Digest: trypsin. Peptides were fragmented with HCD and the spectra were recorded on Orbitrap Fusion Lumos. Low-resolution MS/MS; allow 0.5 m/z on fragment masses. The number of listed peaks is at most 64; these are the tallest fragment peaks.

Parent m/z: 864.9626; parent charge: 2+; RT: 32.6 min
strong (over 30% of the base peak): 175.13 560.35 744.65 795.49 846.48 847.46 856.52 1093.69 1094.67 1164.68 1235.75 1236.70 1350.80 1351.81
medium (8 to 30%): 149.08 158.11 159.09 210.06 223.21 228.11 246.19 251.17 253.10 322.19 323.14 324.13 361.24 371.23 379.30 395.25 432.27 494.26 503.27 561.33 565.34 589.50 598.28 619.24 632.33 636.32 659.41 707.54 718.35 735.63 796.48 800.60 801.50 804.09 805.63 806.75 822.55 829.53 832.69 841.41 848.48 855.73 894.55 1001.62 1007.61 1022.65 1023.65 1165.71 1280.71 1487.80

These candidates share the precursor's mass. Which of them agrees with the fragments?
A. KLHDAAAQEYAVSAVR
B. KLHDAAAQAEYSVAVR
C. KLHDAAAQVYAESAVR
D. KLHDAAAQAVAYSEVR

Select C (KLHDAAAQVYAESAVR). Matched b and y ions by option: 16 for A, 15 for B, 19 for C and 16 for D.

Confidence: almost certain
Annotation: y1-NH3 = 158.11 | y1 = 175.13 | b3-H2O = 361.24 | b3 = 379.30 | y4 = 432.27 | b4 = 494.26 | y5 = 561.33 | b5 = 565.34 | y6 = 632.33 | b6 = 636.32 | b7 = 707.54 | y14-H2O++ = 735.63 | y14++ = 744.65 | y7 = 795.49 | y7 13C = 796.48 | y8 = 894.55 | y9 = 1022.65 | y9 13C = 1023.65 | y10 = 1093.69 | y10 13C = 1094.67 | y11 = 1164.68 | y11 13C = 1165.71 | y12 = 1235.75 | y12 13C = 1236.70 | b12-NH3 = 1280.71 | y13 = 1350.80 | y13 13C = 1351.81 | y14 = 1487.80